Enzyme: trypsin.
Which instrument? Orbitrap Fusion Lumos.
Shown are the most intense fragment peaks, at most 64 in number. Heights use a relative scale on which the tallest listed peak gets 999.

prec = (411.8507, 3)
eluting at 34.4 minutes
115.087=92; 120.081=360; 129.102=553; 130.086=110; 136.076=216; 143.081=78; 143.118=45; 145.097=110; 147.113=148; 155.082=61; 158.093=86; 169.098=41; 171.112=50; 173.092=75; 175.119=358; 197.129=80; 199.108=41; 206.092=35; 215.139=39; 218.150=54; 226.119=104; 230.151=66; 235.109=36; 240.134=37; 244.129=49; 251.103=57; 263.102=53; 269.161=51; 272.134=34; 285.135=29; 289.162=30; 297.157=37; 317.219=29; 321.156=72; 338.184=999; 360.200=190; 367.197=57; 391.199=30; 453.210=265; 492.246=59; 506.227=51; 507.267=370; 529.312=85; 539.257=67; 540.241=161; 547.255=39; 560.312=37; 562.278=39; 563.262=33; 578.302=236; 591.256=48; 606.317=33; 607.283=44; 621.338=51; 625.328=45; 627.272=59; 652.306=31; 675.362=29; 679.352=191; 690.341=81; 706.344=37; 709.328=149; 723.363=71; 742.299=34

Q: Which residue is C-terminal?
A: It is arginine (R).

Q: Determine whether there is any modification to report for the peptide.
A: No.

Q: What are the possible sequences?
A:
1) TKFDDSSDYR: very high, 99%

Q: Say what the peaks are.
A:
imm F: 120.081
imm Y: 136.076
y1-NH3: 158.093
y1: 175.119
b2: 230.151
int FD-CO: 235.109
int FD: 263.102
y2-NH3: 321.156
y2: 338.184
int KFD: 391.199
y3: 453.210
b4: 492.246
int KFDD: 506.227
y4: 540.241
b5: 607.283
y5: 627.272
y6: 742.299
Probably mixed in: AATAFANR (2+, m/z 411.22): b2 143.081, b3 244.129, y2 289.162, y3 360.200, y4 507.267, y5 578.302, y6 679.352